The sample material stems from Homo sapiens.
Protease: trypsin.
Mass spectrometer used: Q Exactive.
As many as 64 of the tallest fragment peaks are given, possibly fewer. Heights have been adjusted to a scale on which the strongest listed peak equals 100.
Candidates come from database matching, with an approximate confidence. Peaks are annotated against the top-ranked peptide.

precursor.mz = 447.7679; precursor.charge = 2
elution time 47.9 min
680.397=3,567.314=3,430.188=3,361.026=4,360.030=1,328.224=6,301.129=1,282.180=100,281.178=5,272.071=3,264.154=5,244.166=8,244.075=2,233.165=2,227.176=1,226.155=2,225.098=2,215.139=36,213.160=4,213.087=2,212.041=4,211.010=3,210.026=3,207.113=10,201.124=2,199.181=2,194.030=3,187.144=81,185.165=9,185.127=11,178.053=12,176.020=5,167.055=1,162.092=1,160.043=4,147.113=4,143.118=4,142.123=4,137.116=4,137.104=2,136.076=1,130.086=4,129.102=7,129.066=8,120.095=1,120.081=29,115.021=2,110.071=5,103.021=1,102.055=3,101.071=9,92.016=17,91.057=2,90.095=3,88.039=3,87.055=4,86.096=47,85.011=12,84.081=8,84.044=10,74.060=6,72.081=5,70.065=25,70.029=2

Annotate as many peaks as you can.
185.127  y1
282.180  y2
567.314  y5
680.397  y6
215.139  b2
328.224  b3
74.060  a1
187.144  a2
185.165  internal LV-CO
199.181  internal LL-CO
213.087  internal DP
213.160  internal LV
227.176  internal LL
70.065  immonium P
72.081  immonium V
86.096  immonium L/I
88.039  immonium D

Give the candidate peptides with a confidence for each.
TLLVADPR[+10.0083] (confidence 85%); or other (confidence 15%)

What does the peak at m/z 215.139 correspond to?
Peak at m/z 215.139, assigned b2: the first 2 residues (TL), charge 1+.

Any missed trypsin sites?
None.

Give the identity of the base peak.
m/z 282.180 is labelled y2, which refers to the last 2 residues (PR), charge 1+.

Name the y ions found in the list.
y1, y2, y5 and y6.